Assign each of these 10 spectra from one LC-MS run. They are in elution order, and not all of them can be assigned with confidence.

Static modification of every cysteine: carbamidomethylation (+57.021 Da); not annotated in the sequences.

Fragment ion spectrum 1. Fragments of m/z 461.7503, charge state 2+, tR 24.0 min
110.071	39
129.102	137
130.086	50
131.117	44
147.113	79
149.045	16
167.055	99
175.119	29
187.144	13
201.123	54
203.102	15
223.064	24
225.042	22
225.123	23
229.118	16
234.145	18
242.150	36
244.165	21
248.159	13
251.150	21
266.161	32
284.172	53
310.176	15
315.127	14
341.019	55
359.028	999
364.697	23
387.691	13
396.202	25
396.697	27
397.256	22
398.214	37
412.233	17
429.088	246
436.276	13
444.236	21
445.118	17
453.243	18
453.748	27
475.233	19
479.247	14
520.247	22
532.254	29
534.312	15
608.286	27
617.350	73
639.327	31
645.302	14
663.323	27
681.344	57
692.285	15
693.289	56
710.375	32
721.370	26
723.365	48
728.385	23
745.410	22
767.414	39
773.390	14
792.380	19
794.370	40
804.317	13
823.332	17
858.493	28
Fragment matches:
147.113  y1 +K
284.172  y2 +H
397.256  y3 +L
534.312  y4 +H
681.344  y5 +M(ox)
242.150  b2 +LQ
639.327  b5 +M(ox)HL
129.102  y1-H2O
130.086  y1-NH3
266.161  y2-H2O
617.350  y5-CH4SO
745.410  y6-CH4SO
792.380  y6-NH3
396.697  y6-NH3^2
225.123  b2-NH3
110.071  imm. H
Ranking:
1. LQM(ox)HLHK (prob. 0.90)

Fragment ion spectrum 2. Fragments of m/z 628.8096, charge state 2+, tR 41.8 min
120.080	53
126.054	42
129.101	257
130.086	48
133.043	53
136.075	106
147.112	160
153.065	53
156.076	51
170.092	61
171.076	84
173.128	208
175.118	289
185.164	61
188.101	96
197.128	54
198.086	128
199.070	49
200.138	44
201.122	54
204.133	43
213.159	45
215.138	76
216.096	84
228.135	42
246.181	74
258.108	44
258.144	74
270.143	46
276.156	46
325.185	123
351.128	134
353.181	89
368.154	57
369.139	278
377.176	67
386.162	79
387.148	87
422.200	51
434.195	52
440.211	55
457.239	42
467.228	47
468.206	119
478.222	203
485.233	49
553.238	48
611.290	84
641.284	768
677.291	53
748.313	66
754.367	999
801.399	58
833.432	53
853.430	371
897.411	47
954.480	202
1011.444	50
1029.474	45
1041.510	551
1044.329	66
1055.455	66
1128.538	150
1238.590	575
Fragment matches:
175.118  y1 +R
377.176  y3 +SD
478.222  y4 +T
641.284  y5 +Y
754.367  y6 +I
853.430  y7 +V
954.480  y8 +T
1041.510  y9 +S
1128.538  y10 +S
216.096  b2 +QS
198.086  b2-H2O
199.070  b2-NH3
386.162  b4-H2O
387.148  b4-NH3
485.233  b5-H2O
188.101  a2
173.128  int(TV-CO)
185.164  int(VI-CO)
201.122  int(TV)
213.159  int(VI)
136.075  imm. Y
Ranking:
1. QSSTVIYTSDR (prob. 0.99)

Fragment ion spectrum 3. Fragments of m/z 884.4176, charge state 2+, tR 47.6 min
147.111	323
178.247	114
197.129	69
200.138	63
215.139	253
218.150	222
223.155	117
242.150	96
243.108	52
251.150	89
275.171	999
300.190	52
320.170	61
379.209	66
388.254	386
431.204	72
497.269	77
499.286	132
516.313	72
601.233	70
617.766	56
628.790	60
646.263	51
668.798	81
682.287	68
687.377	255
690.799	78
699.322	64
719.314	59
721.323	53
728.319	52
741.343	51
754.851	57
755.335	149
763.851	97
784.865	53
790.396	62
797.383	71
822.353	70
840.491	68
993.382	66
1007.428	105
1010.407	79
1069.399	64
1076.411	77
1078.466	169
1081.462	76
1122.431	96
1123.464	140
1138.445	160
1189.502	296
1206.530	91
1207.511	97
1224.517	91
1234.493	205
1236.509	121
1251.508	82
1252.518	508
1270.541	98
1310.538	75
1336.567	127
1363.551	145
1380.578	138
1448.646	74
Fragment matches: no ion series assigned
Ranking: unknown

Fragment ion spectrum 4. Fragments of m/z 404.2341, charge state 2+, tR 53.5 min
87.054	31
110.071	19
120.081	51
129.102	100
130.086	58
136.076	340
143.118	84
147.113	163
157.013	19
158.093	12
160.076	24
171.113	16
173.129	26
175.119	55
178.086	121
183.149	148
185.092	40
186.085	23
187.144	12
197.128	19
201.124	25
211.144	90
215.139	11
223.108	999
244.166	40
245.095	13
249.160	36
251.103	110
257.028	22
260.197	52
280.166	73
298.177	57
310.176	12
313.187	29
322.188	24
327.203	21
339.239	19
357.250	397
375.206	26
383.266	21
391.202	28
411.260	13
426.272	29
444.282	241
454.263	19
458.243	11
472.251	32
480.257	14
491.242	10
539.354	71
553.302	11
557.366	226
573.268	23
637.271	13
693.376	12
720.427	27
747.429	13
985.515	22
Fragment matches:
147.113  y1 +K
260.197  y2 +L
357.250  y3 +P
444.282  y4 +S
557.366  y5 +I
720.427  y6 +Y
251.103  b2 +SY
129.102  y1-H2O
130.086  y1-NH3
339.239  y3-H2O
426.272  y4-H2O
539.354  y5-H2O
223.108  a2
173.129  int(IS-CO)
183.149  int(PL-CO)
185.092  int(SP)
201.124  int(IS)
211.144  int(PL)
280.166  int(ISP-H2O)
298.177  int(ISP)
411.260  int(ISPL)
136.076  imm. Y
Ranking:
1. SYISPLK (prob. 0.50)
2. SYLSPIK (prob. 0.50)
The sequence fits with Ile and with Leu.

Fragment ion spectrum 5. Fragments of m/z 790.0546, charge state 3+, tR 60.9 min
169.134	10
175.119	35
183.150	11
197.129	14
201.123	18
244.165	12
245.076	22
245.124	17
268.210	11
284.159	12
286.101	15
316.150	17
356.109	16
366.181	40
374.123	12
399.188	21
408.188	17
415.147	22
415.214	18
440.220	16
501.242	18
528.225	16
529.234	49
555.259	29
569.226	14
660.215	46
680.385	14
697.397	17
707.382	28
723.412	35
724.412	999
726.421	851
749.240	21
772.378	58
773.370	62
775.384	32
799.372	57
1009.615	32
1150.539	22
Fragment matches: no ion series assigned
Ranking: no confident match

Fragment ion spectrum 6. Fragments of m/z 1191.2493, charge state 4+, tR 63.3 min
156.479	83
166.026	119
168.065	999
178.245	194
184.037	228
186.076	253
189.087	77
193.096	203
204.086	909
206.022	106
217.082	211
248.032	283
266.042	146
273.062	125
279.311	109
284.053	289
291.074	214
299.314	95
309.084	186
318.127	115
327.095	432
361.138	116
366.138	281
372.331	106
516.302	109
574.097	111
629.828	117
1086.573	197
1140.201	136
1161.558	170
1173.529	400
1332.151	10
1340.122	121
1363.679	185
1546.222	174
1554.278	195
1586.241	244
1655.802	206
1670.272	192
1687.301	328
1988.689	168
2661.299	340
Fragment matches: no ion series assigned
Ranking: unidentified

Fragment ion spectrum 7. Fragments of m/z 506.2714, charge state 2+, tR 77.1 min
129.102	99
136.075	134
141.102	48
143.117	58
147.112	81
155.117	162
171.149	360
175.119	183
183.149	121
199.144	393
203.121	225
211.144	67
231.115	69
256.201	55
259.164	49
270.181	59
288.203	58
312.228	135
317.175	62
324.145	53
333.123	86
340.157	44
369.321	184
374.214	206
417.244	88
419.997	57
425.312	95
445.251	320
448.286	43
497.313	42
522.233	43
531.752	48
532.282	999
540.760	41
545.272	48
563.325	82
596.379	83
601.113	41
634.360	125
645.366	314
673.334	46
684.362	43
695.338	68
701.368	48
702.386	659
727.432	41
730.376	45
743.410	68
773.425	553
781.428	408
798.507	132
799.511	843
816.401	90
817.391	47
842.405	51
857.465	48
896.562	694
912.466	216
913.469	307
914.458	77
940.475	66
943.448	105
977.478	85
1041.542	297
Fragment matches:
147.112  y1 +K
563.325  y5
634.360  y6 +A
781.428  y7 +F
912.466  y8 +M
231.115  b2 +VM
129.102  y1-H2O
203.121  a2
Ranking:
1. VMFAMTAIK (prob. 0.85)

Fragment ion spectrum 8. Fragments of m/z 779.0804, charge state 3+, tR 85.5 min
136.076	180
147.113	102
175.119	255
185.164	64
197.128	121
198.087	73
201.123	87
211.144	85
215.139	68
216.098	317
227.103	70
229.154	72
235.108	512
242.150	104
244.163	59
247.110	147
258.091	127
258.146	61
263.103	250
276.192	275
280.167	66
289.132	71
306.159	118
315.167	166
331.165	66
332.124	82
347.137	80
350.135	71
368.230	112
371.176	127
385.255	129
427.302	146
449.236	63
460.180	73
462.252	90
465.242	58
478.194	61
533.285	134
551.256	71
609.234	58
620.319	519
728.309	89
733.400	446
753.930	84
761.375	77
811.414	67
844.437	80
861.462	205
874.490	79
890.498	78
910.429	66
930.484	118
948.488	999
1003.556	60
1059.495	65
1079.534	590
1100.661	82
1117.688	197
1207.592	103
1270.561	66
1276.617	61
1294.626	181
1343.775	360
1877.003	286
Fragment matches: no ion series assigned
Ranking: no peptide assigned

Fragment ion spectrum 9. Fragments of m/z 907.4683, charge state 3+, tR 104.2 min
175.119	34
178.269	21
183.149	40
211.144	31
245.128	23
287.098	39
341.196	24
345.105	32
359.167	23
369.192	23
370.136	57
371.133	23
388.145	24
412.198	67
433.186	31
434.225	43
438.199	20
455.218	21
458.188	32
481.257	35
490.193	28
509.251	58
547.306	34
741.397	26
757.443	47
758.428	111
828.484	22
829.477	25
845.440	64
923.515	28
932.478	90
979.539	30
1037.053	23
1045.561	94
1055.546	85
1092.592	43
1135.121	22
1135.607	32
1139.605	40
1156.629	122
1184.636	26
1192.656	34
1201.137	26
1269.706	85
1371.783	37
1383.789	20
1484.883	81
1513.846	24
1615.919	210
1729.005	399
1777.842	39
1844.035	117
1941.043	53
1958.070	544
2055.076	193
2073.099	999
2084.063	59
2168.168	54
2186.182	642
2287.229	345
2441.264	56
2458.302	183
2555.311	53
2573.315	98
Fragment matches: no ion series assigned
Ranking: unassigned

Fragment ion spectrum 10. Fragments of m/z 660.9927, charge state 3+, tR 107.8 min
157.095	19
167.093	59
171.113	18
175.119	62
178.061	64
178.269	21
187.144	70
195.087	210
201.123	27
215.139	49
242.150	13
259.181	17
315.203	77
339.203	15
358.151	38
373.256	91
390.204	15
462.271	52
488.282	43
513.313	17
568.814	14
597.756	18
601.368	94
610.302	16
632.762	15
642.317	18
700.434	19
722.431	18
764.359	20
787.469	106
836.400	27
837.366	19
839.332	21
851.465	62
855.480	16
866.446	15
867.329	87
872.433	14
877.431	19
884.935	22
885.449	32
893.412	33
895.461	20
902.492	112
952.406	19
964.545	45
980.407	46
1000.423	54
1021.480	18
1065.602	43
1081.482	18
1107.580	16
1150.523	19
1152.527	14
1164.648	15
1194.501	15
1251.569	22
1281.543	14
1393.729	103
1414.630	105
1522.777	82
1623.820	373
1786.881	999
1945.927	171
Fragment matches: no ion series assigned
Ranking: no reliable match

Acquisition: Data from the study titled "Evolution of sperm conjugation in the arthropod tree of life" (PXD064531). Experimental condition: organism: Lepyronia quadrangularis; material: spermatostyles (pooled from several males); extract: SDS-PAGE gel slice, in-gel tryptic digest; fraction: gel slice 3. Proteolytic enzyme: trypsin. The measurements were made on Orbitrap Fusion Lumos.